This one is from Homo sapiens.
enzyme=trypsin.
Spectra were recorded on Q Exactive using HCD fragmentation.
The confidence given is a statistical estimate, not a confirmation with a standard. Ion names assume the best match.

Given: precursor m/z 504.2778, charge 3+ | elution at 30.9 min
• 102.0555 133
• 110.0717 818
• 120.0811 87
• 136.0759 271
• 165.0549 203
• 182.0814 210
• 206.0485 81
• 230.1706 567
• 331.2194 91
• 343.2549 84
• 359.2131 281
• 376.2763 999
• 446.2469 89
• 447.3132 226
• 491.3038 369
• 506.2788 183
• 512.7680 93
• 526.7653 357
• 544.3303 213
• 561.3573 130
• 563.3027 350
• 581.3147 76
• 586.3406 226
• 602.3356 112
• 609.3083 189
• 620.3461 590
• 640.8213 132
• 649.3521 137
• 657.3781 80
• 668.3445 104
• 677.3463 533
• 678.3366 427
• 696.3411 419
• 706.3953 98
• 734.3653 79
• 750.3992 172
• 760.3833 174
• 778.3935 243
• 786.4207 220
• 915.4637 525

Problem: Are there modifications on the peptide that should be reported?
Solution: Yes, the peptide has a TMT 6/10/11-plex tag on the N-terminus and a TMT 6/10/11-plex tag on K9.

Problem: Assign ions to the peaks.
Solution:
376.2763: y1 +K(tmt)
491.3038: y2 +D
620.3461: y3 +E
359.2131: b1 +(tmt)-E
506.2788: b2 +F
563.3027: b3 +G
677.3463: b4 +N
778.3935: b5 +T
602.3356: y3-H2O
760.3833: b5-H2O
331.2194: a1
649.3521: a4
750.3992: a5
102.0555: E immonium
120.0811: F immonium
230.1706: cleaved tag

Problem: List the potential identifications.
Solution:
1. (tmt)-EFGNTLEDK(tmt) (prob. 99%)

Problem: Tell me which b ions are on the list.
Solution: b1, b2, b3, b4 and b5.

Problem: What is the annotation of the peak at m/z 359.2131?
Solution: At m/z 359.2131 the ion is b1, which denotes the first residue (E), charge 1+.

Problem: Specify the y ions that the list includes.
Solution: y1, y2 and y3.

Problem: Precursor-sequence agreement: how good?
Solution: Referenced to the computed m/z of 504.2766, the error is +2.3 ppm.